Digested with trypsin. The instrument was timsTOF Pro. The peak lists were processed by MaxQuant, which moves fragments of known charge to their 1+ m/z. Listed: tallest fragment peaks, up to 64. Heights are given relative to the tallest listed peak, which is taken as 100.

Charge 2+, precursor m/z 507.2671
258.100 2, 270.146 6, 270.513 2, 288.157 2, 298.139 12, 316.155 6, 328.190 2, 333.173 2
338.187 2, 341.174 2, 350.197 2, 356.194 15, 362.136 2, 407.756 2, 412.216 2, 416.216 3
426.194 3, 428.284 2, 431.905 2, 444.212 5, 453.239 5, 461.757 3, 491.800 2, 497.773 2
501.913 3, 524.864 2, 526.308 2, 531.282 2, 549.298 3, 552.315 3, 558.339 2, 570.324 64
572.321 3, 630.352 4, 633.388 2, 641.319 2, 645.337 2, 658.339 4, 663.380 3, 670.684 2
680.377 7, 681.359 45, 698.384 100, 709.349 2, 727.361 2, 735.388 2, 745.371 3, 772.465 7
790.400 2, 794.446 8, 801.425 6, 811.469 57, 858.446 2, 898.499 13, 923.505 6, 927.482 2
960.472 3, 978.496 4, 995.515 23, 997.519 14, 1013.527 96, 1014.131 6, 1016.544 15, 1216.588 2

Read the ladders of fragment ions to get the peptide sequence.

A precursor at m/z 507.2671 with charge 2+ means a neutral mass of 1012.520 Da.

y-ion ladder, read starting at the C-terminus, from H2O plus a proton (19.018):
y? 356.194: +337.176 = a stretch of undetermined residues
y? 570.324: +214.130 = a gap that may be L/I + T (this step gives no order)
y? 698.384: +128.060 = Q
y? 811.469: +113.085 = L/I
y? 898.499: +87.030 = S
MH+ - last y ion: 115.03 = D

b series from the N-terminal end, starting value H+ (1.007):
b? 316.155: +315.148 = a stretch of undetermined residues
b? 444.212: +128.057 = Q
b? 658.339: +214.127 = a gap that may be L/I + T (this step gives no order)
b? 745.371: +87.032 = S
b? 858.446: +113.075 = L/I
Gap between the last b ion and the whole peptide (MH+, less water): 137.07 = H

These steps get as far as DSLQ[214.127 Da]SLH, leaving the gaps open. L is written for L/I.

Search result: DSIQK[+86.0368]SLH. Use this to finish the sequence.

214.127: K[+86.0368], 214.132 by calculation
Whole peptide: calculated 1012.519 Da, measured 1012.520.

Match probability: 90%
Peak annotations: 698.384: y5; 1013.527: precursor; 570.324: y4; 811.469: y6; 681.359: y5-NH3; 356.194: y3; 898.499: y7; 298.139: b3-H2O; 794.446: y6-NH3; 680.377: y5-H2O; 316.155: b3; 444.212: b4; 658.339: b5; 552.315: y4-H2O; 745.371: b6; 426.194: b4-H2O; 416.216: a4; 338.187: y3-H2O; 641.319: b5-NH3; 288.157: a3; 727.361: b6-H2O; 858.446: b7